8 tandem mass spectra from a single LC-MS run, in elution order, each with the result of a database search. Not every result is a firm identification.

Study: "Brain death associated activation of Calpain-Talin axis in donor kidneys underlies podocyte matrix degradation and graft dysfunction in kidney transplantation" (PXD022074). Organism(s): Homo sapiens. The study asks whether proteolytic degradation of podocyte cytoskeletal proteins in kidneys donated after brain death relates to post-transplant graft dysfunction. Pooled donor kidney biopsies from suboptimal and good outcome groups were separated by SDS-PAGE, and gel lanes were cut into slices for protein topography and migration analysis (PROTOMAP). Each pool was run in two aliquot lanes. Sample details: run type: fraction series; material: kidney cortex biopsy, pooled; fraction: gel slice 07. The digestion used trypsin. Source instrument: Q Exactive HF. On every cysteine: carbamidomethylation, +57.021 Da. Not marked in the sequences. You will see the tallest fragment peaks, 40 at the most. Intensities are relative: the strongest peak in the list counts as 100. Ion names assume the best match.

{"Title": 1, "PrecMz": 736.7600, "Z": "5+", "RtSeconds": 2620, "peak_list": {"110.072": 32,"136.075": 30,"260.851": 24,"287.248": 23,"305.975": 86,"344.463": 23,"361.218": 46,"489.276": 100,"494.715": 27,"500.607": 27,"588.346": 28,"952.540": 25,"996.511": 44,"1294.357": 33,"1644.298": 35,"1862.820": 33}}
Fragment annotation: {"110.07": "immonium H", "136.08": "immonium Y", "361.22": "y3", "489.28": "y4", "588.35": "y5", "996.51": "y9"}
Ranked matches:
#1 EQMEKDIQEHKFIEAGQYNNHLYGTSVQSVR with an M+1 precursor: 0.45
#2 EQMEKDIQEHKFIEAGQYNN[Deamidated]HLYGTSVQSVR: 0.05
#3 EQMEKDIQEHKFIEAGQYN[Deamidated]NHLYGTSVQSVR: 0.05

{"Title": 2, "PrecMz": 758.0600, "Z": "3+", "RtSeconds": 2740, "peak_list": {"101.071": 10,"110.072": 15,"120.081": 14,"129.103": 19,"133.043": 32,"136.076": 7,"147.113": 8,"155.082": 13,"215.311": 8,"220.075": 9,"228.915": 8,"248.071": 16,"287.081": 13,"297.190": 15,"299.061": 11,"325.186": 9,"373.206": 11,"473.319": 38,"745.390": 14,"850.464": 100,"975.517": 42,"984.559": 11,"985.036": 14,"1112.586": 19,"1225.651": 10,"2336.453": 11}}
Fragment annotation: {"110.07": "immonium H", "133.04": "a1", "136.08": "immonium Y", "155.08": "int(GP)", "220.08": "a2", "248.07": "b2", "287.08": "b3-H2O", "325.19": "int(GPGL)", "473.32": "y4", "745.39": "y13^2", "850.46": "y15^2", "975.52": "y9", "1112.59": "y10", "1225.65": "y11"}
Ranked matches:
#1 CSGPGLPLYTLHSSVNDKGLR with an M+1 precursor: 0.90
Modifications: only the fixed ones

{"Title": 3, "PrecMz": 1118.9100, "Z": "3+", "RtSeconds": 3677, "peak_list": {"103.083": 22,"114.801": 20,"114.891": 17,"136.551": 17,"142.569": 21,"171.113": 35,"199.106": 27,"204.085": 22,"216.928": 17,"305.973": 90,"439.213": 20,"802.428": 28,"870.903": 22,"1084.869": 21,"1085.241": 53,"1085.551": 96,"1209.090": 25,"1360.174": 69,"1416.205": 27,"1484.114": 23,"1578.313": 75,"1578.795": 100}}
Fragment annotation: {"171.11": "a2", "199.11": "b2", "802.43": "y7", "1209.09": "y23^2", "1416.21": "y27^2", "1578.31": "y30^2"}
Ranked matches:
#1 TPPNLLSTLQYPRPSSGTLASASPDWVGPSTR with an M+1 precursor: 0.40
#2 TPPN[Deamidated]LLSTLQYPRPSSGTLASASPDWVGPSTR: 0.20

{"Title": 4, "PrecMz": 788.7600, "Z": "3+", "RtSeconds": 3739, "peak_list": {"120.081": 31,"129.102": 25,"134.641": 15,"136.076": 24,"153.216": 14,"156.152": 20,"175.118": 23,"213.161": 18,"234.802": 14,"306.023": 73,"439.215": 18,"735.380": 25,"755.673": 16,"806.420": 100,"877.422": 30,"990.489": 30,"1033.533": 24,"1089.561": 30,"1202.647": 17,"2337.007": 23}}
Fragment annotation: {"136.08": "immonium Y", "175.12": "y1", "213.16": "int(IV)", "439.22": "b7^2", "735.38": "y6", "806.42": "y7", "877.42": "b7", "990.49": "b8", "1033.53": "y9", "1089.56": "b9", "1202.65": "b10"}
Ranked matches:
#1 SNREVQYIVLQNIATMSIQR with an M+1 precursor: 0.90
Modifications: none

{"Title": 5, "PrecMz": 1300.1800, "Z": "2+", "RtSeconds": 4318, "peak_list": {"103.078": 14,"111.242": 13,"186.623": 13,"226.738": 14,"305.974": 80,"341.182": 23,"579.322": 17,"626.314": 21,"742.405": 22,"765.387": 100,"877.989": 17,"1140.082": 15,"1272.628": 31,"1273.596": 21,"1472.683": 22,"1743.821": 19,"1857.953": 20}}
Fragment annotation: {"341.18": "b4-H2O", "626.31": "b7-NH3", "742.41": "b8", "765.39": "y6", "1272.63": "y11", "1472.68": "y13", "1743.82": "y16"}
Ranked matches:
#1 SLSALGNVISALAEGSTYVPYRDSK with an M+1 precursor: 0.60

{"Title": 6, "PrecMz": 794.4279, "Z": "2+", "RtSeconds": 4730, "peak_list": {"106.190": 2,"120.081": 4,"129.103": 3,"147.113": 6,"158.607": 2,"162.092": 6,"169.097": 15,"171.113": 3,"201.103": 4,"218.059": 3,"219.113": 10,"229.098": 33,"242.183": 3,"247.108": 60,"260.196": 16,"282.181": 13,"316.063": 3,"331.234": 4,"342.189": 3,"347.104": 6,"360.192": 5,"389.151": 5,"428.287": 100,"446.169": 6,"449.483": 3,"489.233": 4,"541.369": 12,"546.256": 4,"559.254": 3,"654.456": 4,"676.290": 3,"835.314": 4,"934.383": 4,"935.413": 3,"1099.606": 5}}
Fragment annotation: {"120.08": "immonium F", "129.10": "y1-H2O", "147.11": "y1", "162.09": "a1", "169.10": "int(PA)", "171.11": "int(GL)", "218.06": "int(GC)", "219.11": "a2", "229.10": "b2-H2O", "247.11": "b2", "260.20": "y2", "282.18": "int(IPA)", "331.23": "y3", "347.10": "int(EGC)", "360.19": "b3", "389.15": "int(CEV)", "428.29": "y4", "446.17": "int(GCEV)", "489.23": "b4", "541.37": "y5", "546.26": "b5", "654.46": "y6", "1099.61": "y10"}
Ranked matches:
#1 [Acetyl]-FGLEGCEVLIPALK: 0.85
Modifications: acetylation on the N-terminus

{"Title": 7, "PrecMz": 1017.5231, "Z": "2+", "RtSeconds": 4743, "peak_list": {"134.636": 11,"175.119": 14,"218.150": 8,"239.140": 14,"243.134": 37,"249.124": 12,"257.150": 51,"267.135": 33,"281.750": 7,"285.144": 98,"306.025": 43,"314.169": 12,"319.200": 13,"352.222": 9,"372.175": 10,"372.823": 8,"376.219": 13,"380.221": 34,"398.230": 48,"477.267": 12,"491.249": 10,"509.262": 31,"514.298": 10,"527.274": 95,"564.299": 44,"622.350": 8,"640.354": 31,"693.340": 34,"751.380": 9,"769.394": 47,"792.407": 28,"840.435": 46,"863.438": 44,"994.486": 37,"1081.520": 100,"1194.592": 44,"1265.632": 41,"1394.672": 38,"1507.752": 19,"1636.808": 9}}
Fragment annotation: {"218.15": "y2", "243.13": "int(LE)", "257.15": "a2", "267.14": "b2-H2O", "285.14": "b2", "314.17": "int(LEA)", "319.20": "y3", "372.18": "int(ELE)", "376.22": "y4", "380.22": "b3-H2O", "398.23": "b3", "477.27": "y5", "509.26": "b4-H2O", "527.27": "b4", "564.30": "y6", "622.35": "b5-H2O", "640.35": "b5", "693.34": "y7", "751.38": "b6-H2O", "769.39": "b6", "792.41": "y8", "840.44": "b7", "863.44": "y9", "994.49": "y10", "1081.52": "y11", "1194.59": "y12", "1265.63": "y13", "1394.67": "y14", "1507.75": "y15", "1636.81": "y16"}
Ranked matches:
#1 [Acetyl]-ELLELEALSMAVESTGTAK: 0.85
Modifications: acetylation on the N-terminus

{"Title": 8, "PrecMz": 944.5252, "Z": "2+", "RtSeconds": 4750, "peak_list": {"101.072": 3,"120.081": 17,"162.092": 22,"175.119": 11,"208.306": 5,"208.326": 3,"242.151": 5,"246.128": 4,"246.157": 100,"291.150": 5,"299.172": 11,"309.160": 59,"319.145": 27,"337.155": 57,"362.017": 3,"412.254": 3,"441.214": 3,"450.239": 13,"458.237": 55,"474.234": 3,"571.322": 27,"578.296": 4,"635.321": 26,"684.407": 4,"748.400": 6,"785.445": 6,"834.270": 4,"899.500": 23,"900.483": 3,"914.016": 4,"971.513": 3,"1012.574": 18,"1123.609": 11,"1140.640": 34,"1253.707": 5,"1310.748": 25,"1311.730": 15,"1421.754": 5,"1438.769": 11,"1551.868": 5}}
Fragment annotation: {"101.07": "immonium Q", "120.08": "immonium F", "162.09": "a1", "175.12": "y1", "242.15": "int(LQ)", "246.16": "y2", "299.17": "int(LQG)", "309.16": "a2", "319.15": "b2-H2O", "337.16": "b2", "412.25": "int(LQGI)", "441.21": "y4-NH3", "450.24": "b3", "458.24": "y4", "571.32": "y5", "578.30": "b4", "635.32": "b5", "684.41": "y6", "748.40": "b6", "785.45": "y7", "899.50": "y8", "1012.57": "y9", "1123.61": "y10-NH3", "1140.64": "y10", "1310.75": "y12"}
Ranked matches:
#1 [Acetyl]-FFLQGIQLNTILPDAR: 0.85
Modifications: acetylation on the N-terminus